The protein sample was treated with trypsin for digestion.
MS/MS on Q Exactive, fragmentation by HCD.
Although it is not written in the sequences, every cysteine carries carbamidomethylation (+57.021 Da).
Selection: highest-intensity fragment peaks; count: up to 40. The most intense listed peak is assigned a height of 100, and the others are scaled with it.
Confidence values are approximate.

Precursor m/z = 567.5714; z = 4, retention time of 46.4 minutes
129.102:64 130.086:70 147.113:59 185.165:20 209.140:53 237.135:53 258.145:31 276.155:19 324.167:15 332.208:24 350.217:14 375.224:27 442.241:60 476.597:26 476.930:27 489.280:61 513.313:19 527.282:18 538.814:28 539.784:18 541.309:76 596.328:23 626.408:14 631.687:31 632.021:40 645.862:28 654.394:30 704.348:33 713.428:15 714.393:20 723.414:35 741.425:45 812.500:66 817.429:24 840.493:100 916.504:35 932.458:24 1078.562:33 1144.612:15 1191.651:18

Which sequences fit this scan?
RVGEVISVHVIPRPHTDVEK
Confidence: very strong
Lower-ranked matches: none found

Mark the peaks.
y(1) +K 147.113
y(2) +E 276.155
y(3) +V 375.224
y(9) 1078.562
y(9)(2+) 539.784
y(10) +I 1191.651
y(10)(2+) 596.328
y(11)(2+) +V 645.862
y(12)(2+) +H 714.393
y(12)(3+) 476.597
b(4) 442.241
b(5) +V 541.309
b(6) +I 654.394
b(7) +S 741.425
b(8) +V 840.493
b(9)(2+) +H 489.280
b(10)(2+) +V 538.814
b(17)(3+) 631.687
y(1)-H2O 129.102
y(1)-NH3 130.086
y(2)-H2O 258.145
b(7)-H2O 723.414
a(5) 513.313
a(7) 713.428
a(8) 812.500
VH-CO internal 209.140
VH internal 237.135
SVH internal 324.167
HVI internal 350.217
PRPHTD internal 704.348
y(12)(3+) 13C 476.930
b(17)(3+) 13C 632.021

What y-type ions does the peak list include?
y1, y2, y3, y9, y10, y11 and y12.